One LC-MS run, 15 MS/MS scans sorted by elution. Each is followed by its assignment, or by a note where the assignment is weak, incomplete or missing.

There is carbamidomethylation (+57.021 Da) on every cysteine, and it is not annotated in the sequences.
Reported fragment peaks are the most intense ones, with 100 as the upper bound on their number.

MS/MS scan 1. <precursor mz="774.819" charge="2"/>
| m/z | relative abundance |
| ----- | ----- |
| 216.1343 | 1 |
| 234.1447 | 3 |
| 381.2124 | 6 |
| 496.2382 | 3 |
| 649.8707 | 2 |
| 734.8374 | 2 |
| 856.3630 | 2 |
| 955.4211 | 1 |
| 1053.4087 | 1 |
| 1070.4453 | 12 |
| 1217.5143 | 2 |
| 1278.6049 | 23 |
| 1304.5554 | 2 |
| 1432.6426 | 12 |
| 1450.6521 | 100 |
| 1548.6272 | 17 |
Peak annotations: 216.1343 (y2-H2O); 234.1447 (y2); 381.2124 (y3); 496.2382 (y4); 856.3630 (b9-H3PO4); 955.4211 (b10-H3PO4); 1053.4087 (b10); 1070.4453 (b11-H3PO4); 1217.5143 (b12-H3PO4); 1278.6049 (y12-H3PO4); 1304.5554 (b13-H3PO4); 1548.6272 (prec)
ID: GDGS[Phospho]RENSAVDFSK
ID confidence: possible, 50%
Alternative assignments: GDGSRENS[Phospho]AVDFSK [possible, 40%]

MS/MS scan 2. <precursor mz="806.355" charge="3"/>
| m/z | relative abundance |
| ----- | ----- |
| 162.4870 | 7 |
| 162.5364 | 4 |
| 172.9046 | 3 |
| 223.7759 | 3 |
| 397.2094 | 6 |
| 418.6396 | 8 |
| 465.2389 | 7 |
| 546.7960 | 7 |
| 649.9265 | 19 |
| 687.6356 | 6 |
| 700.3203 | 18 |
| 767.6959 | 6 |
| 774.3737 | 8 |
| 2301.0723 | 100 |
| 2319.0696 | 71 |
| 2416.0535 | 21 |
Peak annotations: 397.2094 (y3); 465.2389 (y8 2+); 700.3203 (y6)
ID: RLTQQS[Phospho]SSFEEDTKSTDSYK
ID confidence: unlikely, 15%
Alternative assignments: RLTQQSSS[Phospho]FEEDTKSTDSYK [unlikely, 15%]; RLTQQSS[Phospho]SFEEDTKSTDSYK [unlikely, 15%]; RLT[Phospho]QQSSSFEEDTKSTDSYK [unlikely, 10%]; another sequence or form [possible, 45%]

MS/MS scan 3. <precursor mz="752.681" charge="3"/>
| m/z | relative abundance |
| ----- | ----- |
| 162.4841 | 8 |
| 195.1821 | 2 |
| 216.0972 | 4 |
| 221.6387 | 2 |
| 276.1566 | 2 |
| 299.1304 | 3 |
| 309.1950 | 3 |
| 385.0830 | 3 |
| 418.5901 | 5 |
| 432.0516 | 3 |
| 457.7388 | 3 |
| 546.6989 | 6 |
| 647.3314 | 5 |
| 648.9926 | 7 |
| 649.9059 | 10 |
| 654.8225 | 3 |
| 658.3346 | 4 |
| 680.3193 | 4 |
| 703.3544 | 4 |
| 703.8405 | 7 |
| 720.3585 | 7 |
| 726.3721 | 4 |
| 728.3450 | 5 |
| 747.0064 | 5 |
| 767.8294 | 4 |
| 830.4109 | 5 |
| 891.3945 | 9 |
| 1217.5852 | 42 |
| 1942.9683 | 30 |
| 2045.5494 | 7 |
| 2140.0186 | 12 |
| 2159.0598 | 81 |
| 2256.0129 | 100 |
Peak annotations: 216.0972 (b2); 276.1566 (y2); 299.1304 (b3-H3PO4); 647.3314 (y5); 747.0064 (prec-NH3 3+); 830.4109 (y14 2+); 891.3945 (y7); 1217.5852 (y10); 1942.9683 (y17-H3PO4); 2256.0129 (prec)
ID: TNT[Phospho]AEKNSLPTKEDIEEEK
ID confidence: likely, 70%
Alternative assignments: TNTAEKNS[Phospho]LPTKEDIEEEK [unlikely, 15%]; another sequence or form [unlikely, 15%]

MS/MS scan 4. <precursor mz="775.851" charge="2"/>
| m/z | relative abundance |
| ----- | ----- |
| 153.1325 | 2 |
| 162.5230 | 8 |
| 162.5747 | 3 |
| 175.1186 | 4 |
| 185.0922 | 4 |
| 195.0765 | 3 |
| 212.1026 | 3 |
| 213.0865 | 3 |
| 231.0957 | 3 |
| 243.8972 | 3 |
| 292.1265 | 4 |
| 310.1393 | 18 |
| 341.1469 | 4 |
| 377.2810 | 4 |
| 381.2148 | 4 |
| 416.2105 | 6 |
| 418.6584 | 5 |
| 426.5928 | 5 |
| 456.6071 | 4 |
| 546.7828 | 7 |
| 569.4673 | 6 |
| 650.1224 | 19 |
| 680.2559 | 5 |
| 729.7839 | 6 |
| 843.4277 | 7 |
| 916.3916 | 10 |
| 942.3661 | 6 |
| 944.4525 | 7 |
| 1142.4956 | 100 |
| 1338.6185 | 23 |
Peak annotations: 175.1186 (y1); 185.0922 (a2); 195.0765 (b2-H2O); 213.0865 (b2); 292.1265 (b3-H2O); 310.1393 (b3); 916.3916 (y7); 1142.4956 (y9); 1338.6185 (y11)
ID: DPPVPEPEEQEER
ID confidence: probable, 90%
Calculated monoisotopic mass: 1549.6896 Da

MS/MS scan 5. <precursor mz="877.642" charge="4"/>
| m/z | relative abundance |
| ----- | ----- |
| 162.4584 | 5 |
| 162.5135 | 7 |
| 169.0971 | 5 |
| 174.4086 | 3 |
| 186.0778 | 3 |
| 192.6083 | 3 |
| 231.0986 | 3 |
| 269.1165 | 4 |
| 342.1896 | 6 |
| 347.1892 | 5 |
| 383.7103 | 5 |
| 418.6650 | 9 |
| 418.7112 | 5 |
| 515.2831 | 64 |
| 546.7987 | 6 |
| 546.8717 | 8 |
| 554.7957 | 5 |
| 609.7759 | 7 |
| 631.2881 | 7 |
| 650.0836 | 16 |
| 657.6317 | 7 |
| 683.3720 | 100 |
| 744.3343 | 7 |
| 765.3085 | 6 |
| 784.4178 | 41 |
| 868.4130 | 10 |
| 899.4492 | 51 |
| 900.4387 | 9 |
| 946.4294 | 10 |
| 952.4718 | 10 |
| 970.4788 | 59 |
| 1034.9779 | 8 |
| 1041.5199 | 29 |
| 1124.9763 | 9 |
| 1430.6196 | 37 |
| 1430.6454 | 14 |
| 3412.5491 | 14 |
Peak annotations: 169.0971 (internal PA); 231.0986 (internal TE); 342.1896 (y7 2+); 347.1892 (y3); 383.7103 (y8-H2O 2+); 515.2831 (y5); 609.7759 (b11-H3PO4 2+); 683.3720 (y7); 784.4178 (y8); 899.4492 (y9); 952.4718 (y10-H2O); 970.4788 (y10); 1041.5199 (y11); 1124.9763 (b21-H2O 2+); 1430.6196 (b13-H3PO4)
ID: T[Phospho]PAES[Phospho]PKTESKPDPPPTSASTEAAADTPAPAAEK
ID confidence: possible, 45%
Alternative assignments: TPAES[Phospho]PKTES[Phospho]KPDPPPTSASTEAAADTPAPAAEK [unlikely, 10%]; T[Phospho]PAESPKTES[Phospho]KPDPPPTSASTEAAADTPAPAAEK [unlikely, 10%]; TPAES[Phospho]PKT[Phospho]ESKPDPPPTSASTEAAADTPAPAAEK [unlikely, 5%]; another sequence or form [unlikely, 30%]

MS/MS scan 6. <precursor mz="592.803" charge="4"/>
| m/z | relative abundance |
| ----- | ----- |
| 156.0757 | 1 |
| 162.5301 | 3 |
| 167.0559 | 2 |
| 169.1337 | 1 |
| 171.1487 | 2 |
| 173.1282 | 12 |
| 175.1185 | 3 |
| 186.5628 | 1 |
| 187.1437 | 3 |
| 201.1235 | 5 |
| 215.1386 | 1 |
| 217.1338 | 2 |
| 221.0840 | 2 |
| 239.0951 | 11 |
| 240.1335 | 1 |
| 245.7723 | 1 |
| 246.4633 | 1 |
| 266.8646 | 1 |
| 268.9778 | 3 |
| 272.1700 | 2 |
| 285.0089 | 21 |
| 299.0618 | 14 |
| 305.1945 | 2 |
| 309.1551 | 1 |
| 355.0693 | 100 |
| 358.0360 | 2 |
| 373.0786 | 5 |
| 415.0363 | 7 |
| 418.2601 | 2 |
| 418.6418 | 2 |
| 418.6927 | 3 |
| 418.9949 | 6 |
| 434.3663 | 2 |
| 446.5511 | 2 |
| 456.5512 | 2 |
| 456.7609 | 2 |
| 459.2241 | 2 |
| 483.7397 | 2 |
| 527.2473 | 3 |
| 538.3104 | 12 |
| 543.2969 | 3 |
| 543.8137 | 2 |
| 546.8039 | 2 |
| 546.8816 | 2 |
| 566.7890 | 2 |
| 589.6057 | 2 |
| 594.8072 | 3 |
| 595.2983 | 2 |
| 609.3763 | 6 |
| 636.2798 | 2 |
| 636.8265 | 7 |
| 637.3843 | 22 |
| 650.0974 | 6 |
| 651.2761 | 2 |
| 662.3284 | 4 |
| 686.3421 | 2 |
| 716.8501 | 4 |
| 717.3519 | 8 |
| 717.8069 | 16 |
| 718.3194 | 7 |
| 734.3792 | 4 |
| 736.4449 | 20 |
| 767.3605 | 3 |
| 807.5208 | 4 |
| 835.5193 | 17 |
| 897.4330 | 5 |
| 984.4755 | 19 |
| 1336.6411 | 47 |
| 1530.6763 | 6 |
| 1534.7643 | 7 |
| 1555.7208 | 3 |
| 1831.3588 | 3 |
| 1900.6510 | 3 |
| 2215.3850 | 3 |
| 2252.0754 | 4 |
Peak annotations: 175.1185 (y1); 418.2601 (b9 2+); 527.2473 (y9-H3PO4 2+); 538.3104 (b6); 609.3763 (b13 2+); 637.3843 (b7); 662.3284 (y5); 717.8069 (y12 2+); 736.4449 (b8); 767.3605 (y13 2+); 807.5208 (a9); 835.5193 (b9); 1336.6411 (y12-H3PO4); 1534.7643 (y14-H3PO4)
ID: RGPGLGVVVVPSVHQGS[Phospho]PM[Oxidation]KDR
ID confidence: probable, 90%
Calculated monoisotopic mass: 2367.1882 Da

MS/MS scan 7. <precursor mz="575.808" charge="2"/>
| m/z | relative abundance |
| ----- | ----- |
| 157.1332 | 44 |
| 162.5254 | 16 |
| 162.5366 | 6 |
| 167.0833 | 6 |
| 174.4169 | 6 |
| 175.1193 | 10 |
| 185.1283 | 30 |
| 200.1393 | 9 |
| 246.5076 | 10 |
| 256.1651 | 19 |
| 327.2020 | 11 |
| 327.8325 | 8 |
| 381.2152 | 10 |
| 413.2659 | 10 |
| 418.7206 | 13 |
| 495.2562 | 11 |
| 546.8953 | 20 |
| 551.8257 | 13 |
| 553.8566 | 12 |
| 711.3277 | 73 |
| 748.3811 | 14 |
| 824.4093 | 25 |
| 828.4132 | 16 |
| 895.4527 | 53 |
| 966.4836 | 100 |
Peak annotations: 157.1332 (a2); 185.1283 (b2); 256.1651 (b3); 327.2020 (b4); 381.2152 (y3); 495.2562 (y4); 711.3277 (y6); 824.4093 (y7); 895.4527 (y8); 966.4836 (y9)
ID: ALAALSENFSK
ID confidence: confident, 99%
Calculated monoisotopic mass: 1149.6030 Da

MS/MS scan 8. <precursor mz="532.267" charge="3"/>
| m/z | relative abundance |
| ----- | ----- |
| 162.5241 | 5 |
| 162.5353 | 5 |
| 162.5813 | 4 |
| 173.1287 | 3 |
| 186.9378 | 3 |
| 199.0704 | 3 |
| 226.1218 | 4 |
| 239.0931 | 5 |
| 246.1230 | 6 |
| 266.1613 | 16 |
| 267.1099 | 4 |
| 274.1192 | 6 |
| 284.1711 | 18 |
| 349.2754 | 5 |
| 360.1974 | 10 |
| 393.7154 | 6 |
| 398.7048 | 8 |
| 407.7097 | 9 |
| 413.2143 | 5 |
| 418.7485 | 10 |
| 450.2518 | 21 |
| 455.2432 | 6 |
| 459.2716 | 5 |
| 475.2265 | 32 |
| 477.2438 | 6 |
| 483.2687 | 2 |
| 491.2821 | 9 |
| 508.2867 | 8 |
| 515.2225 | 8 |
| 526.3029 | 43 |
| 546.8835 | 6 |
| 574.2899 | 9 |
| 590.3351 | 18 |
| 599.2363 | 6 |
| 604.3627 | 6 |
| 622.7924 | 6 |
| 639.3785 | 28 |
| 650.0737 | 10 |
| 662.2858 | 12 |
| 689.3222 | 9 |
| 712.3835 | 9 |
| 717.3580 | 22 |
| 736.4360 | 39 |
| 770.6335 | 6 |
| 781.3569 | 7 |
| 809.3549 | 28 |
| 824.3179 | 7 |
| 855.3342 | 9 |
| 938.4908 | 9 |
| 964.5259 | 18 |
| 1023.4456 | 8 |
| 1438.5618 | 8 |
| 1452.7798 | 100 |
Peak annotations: 266.1613 (y2-H2O); 284.1711 (y2); 413.2143 (y3); 508.2867 (y4-H2O); 526.3029 (y4); 590.3351 (y10 2+); 639.3785 (y5); 736.4360 (y6); 938.4908 (y8)
ID: TS[Phospho]FIKDSPLLEHK
ID confidence: possible, 50%
Alternative assignments: T[Phospho]SFIKDSPLLEHK [possible, 45%]

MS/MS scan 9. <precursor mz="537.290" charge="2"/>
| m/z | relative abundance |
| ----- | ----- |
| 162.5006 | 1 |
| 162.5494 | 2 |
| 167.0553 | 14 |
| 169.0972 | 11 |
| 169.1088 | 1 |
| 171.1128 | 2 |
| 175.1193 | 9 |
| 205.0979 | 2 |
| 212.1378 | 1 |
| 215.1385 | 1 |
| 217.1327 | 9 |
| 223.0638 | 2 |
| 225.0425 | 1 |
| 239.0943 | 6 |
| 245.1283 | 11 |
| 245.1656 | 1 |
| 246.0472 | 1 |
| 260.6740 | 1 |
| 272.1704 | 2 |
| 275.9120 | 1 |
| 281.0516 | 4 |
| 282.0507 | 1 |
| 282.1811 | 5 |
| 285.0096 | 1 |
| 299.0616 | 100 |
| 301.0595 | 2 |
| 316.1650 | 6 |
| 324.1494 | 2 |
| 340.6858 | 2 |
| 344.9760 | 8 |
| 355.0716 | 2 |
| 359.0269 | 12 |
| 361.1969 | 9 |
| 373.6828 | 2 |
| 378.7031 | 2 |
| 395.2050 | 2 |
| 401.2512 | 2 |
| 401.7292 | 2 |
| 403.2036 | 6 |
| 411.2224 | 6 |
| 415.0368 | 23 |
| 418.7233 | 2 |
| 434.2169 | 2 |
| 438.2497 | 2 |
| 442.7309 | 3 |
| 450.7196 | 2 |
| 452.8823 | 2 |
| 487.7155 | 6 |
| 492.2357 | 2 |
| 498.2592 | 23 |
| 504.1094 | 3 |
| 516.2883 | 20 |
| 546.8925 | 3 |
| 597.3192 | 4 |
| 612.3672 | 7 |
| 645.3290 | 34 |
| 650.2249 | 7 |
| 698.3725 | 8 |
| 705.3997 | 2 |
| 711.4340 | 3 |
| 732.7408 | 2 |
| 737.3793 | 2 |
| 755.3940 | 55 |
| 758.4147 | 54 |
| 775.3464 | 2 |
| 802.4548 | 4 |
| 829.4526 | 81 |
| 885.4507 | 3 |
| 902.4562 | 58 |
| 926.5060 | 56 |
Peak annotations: 175.1193 (y1); 217.1327 (a2); 245.1283 (b2); 282.1811 (internal PAL); 316.1650 (b3); 403.2036 (y3); 411.2224 (internal PALE); 516.2883 (y4); 645.3290 (y5); 758.4147 (y6); 829.4526 (y7); 926.5060 (y8)
ID: FPALELNNR
ID confidence: confident, 99%
Calculated monoisotopic mass: 1072.5665 Da

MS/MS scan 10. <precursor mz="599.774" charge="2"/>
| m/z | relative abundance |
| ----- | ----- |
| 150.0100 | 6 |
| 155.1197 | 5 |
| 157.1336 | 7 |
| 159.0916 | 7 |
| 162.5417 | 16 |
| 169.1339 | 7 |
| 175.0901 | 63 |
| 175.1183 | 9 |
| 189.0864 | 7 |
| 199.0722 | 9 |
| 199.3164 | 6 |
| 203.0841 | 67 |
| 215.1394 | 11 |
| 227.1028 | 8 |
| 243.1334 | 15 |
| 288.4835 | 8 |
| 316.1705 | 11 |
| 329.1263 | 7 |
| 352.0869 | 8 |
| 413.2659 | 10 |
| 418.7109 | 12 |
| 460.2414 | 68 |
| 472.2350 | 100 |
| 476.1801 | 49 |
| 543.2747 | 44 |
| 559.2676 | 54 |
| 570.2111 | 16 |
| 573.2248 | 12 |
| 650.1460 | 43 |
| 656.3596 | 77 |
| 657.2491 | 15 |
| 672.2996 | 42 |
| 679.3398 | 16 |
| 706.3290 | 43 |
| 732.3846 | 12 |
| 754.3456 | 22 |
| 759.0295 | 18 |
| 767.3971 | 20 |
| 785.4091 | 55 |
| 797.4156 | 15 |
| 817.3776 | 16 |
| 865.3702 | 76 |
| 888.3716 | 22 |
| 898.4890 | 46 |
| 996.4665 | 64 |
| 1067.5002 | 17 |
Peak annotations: 175.0901 (a2); 203.0841 (b2); 215.1394 (internal IE-CO); 243.1334 (internal IE); 316.1705 (b3); 460.2414 (y4); 543.2747 (y5-H3PO4); 656.3596 (y6-H3PO4); 754.3456 (y6); 785.4091 (y7-H3PO4); 865.3702 (y7-H2O); 898.4890 (y8-H3PO4); 996.4665 (y8); 1067.5002 (y9)
ID: MAIELT[Phospho]PTDK
ID confidence: confident, 98%
Calculated monoisotopic mass: 1197.5352 Da

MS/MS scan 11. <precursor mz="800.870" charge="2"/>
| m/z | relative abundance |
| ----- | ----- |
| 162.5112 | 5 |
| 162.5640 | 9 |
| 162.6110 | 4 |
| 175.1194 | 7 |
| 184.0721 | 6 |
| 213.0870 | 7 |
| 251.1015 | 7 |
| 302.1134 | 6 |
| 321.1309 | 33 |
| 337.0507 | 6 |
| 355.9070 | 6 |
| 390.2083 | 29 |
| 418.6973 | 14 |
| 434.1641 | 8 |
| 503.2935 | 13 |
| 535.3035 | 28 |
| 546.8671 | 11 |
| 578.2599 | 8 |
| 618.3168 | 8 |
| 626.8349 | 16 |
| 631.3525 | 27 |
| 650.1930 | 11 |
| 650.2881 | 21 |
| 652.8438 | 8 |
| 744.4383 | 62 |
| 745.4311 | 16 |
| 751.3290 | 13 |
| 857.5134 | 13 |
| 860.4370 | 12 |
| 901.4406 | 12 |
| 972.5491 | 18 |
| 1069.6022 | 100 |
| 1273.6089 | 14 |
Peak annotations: 175.1194 (y1); 213.0870 (internal PD); 251.1015 (b2); 390.2083 (y4); 434.1641 (b4-H3PO4); 503.2935 (y5); 535.3035 (y10 2+); 626.8349 (y12-H3PO4 2+); 631.3525 (y6); 744.4383 (y7); 857.5134 (y8); 972.5491 (y9); 1069.6022 (y10)
ID: YSS[Phospho]NPDILQLGTGR
ID confidence: confident, 98%
Calculated monoisotopic mass: 1599.7294 Da

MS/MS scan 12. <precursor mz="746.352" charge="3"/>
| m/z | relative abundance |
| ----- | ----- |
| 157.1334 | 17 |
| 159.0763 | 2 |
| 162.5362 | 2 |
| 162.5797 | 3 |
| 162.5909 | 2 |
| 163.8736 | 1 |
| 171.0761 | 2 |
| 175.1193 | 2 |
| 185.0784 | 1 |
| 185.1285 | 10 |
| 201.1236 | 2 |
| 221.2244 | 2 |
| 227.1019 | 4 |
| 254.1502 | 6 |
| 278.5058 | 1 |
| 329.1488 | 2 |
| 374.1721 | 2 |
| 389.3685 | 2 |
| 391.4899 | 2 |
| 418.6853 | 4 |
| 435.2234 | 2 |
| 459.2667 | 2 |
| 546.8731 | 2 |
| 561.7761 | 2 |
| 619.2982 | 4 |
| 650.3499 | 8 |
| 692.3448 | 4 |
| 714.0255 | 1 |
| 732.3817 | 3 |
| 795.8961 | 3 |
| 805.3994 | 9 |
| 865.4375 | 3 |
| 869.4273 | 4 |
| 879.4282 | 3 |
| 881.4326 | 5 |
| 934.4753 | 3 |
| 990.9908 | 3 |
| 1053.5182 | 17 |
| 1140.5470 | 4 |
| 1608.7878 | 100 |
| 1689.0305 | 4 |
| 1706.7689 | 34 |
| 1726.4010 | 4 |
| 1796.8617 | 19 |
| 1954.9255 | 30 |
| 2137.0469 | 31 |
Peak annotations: 157.1334 (a2); 159.0763 (internal SA); 175.1193 (y1); 185.1285 (b2); 201.1236 (internal LS); 227.1019 (internal PE); 254.1502 (b3-H2O); 374.1721 (internal PEF); 435.2234 (y7 2+); 459.2667 (y4); 561.7761 (y10-H3PO4 2+); 619.2982 (y5); 732.3817 (y6); 1053.5182 (y9); 1608.7878 (y14-H3PO4); 1706.7689 (y14); 1796.8617 (y16-H3PO4); 1954.9255 (y18-H3PO4)
ID: ALSASTPEFLS[Phospho]PSHICGLNR
ID confidence: probable, 95%
Calculated monoisotopic mass: 2236.0348 Da

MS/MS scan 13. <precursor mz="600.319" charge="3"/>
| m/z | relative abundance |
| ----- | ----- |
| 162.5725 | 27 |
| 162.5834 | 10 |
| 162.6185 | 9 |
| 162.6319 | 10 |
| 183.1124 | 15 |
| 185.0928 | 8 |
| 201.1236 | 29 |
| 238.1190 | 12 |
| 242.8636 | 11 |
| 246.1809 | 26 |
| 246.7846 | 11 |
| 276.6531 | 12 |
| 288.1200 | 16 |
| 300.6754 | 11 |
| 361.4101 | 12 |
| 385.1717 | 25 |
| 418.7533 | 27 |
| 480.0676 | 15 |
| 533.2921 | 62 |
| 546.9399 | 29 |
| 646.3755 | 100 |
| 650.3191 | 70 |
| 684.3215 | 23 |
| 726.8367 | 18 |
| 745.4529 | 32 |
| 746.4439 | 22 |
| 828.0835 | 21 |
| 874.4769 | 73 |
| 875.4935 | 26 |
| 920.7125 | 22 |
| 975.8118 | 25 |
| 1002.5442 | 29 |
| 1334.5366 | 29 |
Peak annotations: 185.0928 (internal PS); 201.1236 (a2); 246.1809 (y2); 288.1200 (internal SAE); 385.1717 (internal PSAE); 533.2921 (y5); 646.3755 (y6); 684.3215 (b7); 1002.5442 (y9)
ID: EVAPSAEIQEVLSAEVK
ID confidence: probable, 90%
Calculated monoisotopic mass: 1797.9360 Da

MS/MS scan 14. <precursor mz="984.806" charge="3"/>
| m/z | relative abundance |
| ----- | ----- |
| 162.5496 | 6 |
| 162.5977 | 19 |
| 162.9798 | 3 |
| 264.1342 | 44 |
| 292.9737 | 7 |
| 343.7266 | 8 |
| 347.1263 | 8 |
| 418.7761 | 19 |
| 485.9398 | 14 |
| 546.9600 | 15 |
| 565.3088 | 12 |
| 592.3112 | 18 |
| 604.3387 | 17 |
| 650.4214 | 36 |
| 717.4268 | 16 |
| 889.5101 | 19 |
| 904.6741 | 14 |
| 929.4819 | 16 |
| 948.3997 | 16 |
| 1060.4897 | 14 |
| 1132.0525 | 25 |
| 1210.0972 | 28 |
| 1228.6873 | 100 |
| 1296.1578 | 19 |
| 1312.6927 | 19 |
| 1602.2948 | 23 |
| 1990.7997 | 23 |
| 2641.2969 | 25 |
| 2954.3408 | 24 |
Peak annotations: 264.1342 (b3-H3PO4); 592.3112 (b7-H3PO4); 604.3387 (y5); 717.4268 (y6); 889.5101 (y8); 1132.0525 (y20 2+); 1210.0972 (y22 2+); 1228.6873 (y11); 1296.1578 (y24 2+)
ID: S[Phospho]PPTAGVPKPSFDEM[Oxidation]SPELTALLQSTR
ID confidence: probable, 85%
Alternative assignments: another sequence or form [unlikely, 15%]
Calculated monoisotopic mass: 2951.3988 Da

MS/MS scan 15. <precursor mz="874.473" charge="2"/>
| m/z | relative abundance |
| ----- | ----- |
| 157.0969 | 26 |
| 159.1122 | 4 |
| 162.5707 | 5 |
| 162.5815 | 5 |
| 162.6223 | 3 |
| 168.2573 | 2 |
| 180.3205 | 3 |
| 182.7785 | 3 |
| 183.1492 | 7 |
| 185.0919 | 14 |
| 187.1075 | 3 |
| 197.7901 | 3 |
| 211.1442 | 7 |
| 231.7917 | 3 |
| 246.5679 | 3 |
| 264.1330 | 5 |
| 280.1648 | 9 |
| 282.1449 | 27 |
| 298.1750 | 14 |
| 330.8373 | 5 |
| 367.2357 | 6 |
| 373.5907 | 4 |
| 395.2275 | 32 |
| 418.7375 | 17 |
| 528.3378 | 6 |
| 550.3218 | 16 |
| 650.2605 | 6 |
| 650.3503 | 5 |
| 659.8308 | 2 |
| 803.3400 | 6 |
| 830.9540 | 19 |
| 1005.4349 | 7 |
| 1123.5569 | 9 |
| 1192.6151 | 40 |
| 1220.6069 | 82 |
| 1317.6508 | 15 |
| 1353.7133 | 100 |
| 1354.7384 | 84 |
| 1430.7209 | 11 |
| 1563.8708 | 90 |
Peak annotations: 157.0969 (a2); 159.1122 (internal SV-CO); 183.1492 (internal PL-CO); 185.0919 (b2); 187.1075 (internal SV); 211.1442 (internal PL); 280.1648 (b3-H2O); 298.1750 (b3); 367.2357 (a4); 395.2275 (b4); 830.9540 (y14 2+); 1353.7133 (y11)
ID: SPLPSVRNHPSCIKR
ID confidence: probable, 90%
Calculated monoisotopic mass: 1746.9312 Da

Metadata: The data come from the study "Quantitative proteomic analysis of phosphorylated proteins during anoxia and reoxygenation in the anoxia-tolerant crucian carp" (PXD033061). The biological material was derived from Carassius carassius. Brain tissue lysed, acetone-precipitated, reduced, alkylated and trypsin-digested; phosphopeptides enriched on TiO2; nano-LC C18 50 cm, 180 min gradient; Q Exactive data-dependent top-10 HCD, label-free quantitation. The sample: material: brain; extract: phosphopeptides (TiO2 enrichment). The digesting enzyme was trypsin. Recorded on Q Exactive.